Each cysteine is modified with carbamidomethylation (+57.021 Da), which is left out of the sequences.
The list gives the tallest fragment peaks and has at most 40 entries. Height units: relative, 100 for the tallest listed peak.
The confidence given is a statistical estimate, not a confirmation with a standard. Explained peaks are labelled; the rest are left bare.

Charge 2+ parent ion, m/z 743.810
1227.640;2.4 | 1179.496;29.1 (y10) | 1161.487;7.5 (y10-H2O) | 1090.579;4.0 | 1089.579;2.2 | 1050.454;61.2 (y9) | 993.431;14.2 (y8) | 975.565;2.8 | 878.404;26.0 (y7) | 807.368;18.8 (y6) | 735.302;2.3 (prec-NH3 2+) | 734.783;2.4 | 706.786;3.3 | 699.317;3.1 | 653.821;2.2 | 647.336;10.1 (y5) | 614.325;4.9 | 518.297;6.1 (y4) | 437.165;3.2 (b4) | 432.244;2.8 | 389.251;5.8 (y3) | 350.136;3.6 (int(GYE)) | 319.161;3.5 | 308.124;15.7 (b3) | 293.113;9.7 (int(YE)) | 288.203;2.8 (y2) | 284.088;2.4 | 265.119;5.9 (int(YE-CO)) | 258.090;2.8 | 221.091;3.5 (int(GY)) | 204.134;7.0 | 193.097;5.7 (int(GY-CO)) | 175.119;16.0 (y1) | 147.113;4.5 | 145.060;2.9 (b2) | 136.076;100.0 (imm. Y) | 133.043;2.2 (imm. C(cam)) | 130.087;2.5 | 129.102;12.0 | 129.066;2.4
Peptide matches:
- SGYEGDACEETLR [99%]
PTMs: only the fixed ones; Formula: C59H91N17O26S; Calculated monoisotopic mass: 1485.6042 Da; Explained intensity: 84%; Cleavages seen: 11 of 12; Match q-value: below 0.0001; Species: Dicentrarchus labrax; Precursor neutral mass: 1485.605 Da; Stretches of unproven order: S1-G2

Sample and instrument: The sample analysed here came from Dicentrarchus labrax. Conditions of this sample: material: blood serum. Protein digestion was performed with trypsin. MS/MS acquired on Orbitrap Exploris 480.